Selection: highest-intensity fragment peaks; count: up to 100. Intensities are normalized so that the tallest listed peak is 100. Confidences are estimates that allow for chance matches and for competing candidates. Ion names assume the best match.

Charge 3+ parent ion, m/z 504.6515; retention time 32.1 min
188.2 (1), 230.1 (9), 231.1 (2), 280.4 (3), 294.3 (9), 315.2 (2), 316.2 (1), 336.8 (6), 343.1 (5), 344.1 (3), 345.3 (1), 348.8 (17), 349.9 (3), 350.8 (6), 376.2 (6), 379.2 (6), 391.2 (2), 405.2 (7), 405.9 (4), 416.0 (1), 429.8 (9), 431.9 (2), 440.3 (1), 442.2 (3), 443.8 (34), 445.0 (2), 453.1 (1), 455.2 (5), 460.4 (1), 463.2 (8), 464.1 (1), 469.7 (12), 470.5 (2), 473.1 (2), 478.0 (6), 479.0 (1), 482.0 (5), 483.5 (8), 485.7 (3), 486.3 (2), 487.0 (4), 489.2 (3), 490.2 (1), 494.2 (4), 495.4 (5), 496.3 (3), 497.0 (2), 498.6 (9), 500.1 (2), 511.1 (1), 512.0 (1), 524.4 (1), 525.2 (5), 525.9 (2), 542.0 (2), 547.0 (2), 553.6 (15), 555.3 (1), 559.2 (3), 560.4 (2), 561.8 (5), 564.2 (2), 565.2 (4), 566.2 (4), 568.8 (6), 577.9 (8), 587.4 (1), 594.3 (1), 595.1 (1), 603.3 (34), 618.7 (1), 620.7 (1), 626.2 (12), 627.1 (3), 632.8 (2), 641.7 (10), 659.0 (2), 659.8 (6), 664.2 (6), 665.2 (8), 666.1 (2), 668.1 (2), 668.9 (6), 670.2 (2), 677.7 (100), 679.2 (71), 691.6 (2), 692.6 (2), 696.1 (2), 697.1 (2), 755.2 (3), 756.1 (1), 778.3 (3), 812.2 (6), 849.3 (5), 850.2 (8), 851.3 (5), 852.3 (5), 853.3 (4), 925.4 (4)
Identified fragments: {"b1^2": 294.3, "y1": 376.2, "b4^2": 443.8, "prec-H2O^3": 498.6, "y3": 626.2, "y3+i": 627.1, "y4": 755.2, "y4+i": 756.1, "y5": 812.2, "y6": 925.4}
Top hit: (tmt)-K(tmt)LGEYSK(tmt) (98%)
Modifications: a TMT 6/10/11-plex tag on the N-terminus, a TMT 6/10/11-plex tag on K1 and a TMT 6/10/11-plex tag on K7; Chemical formula: C61[13C]12H121N12[15N]3O18; Precursor mass error: -0.1 ppm; Matched intensity: 14%; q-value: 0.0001; Measured neutral mass: 1510.933 Da; Stretches of unproven order: Y5-S6

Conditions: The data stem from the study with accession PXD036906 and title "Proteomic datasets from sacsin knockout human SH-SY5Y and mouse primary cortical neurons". The sample comes from Mus musculus. Digest: trypsin. Ion dissociation was performed by CID. Low-resolution MS/MS; allow 0.5 m/z on fragment masses.